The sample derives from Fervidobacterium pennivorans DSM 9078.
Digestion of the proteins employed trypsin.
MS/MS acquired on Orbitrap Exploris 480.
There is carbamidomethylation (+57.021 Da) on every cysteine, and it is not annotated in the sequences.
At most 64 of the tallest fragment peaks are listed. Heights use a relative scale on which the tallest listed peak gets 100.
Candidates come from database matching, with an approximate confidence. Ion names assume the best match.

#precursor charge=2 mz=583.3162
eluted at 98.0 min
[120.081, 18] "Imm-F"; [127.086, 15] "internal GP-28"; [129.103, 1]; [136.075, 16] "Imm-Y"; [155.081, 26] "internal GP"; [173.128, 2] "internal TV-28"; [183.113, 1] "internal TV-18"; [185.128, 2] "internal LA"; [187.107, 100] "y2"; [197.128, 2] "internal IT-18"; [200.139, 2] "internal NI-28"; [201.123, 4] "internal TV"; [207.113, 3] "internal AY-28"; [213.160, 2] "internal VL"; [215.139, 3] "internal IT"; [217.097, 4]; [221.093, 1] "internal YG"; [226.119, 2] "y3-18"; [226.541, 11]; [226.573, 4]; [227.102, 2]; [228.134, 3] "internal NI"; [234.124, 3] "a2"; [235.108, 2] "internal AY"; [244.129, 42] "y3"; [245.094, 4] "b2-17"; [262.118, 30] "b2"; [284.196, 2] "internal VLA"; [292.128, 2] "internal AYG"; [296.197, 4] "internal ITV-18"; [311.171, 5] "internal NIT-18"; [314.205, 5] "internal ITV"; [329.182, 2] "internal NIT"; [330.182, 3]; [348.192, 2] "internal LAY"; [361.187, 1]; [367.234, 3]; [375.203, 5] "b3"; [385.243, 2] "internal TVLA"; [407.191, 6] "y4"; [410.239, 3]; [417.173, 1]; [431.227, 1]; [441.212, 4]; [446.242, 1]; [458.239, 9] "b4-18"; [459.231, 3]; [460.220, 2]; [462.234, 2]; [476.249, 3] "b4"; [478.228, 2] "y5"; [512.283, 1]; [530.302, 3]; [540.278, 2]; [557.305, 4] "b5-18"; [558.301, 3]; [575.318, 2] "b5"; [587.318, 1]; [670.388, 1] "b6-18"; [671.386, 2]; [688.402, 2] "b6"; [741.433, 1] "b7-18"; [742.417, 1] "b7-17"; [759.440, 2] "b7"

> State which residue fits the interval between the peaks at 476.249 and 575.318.
A difference of 99.069 is observed; it matches valine (V), residue mass 99.068.

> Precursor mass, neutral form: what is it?
1164.618 Da; that is (m/z − 1.00728) times 2.

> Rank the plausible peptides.
  FNITVLAYGPA (confidence 99%)

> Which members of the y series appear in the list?
y2, y3, y4 and y5.

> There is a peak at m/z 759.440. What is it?
What appears at m/z 759.440 is b7, namely the first 7 residues (FNITVLA), charge 1+.

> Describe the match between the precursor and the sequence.
Theoretical m/z = 583.3162, thus error = -0.1 ppm.